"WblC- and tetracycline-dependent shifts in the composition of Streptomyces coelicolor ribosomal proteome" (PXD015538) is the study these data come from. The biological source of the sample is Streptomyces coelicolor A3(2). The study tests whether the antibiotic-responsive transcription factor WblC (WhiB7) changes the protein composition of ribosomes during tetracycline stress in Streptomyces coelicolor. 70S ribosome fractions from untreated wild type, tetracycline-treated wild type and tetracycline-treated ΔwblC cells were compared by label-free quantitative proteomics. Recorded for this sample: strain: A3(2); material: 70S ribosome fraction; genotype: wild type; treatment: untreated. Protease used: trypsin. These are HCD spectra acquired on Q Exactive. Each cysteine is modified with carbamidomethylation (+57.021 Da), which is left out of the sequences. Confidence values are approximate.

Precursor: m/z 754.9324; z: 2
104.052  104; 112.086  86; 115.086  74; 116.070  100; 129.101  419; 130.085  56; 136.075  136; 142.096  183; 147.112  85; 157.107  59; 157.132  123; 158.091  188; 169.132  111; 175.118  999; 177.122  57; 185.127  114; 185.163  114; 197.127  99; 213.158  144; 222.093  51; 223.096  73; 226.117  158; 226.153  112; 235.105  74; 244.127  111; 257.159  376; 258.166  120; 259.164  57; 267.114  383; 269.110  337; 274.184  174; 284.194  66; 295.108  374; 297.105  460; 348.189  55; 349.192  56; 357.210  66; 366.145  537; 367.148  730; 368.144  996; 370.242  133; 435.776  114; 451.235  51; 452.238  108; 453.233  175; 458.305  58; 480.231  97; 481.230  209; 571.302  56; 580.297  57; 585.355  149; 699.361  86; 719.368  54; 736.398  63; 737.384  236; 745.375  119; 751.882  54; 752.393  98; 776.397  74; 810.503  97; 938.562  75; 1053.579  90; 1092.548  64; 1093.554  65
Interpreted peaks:
147.112: y1 +K
585.355: y5
810.503: y7 +PK
938.562: y9 +GA
1053.579: y10 +D
244.127: b2 +KD
357.210: b3 +L
571.302: b5 +VD
699.361: b7 +GA
129.101: y1-18
130.085: y1-17
226.117: b2-18
Possible peptides:
1. KDLVDGAPKPVLEK | 85%
Modified residues: none
Chemical formula: C68H117N17O21
Calculated mass: 1507.8610 Da
Precursor error: -7.1 ppm
Intensity explained: 13%
Cleavages seen: 7 of 13
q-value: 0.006
Source protein: Large ribosomal subunit protein bL12 (rplL, P41102)
Organism: Streptomyces coelicolor
Residues the ladder does not order: K1-D2, G6-A7, P8-K9, P10-E13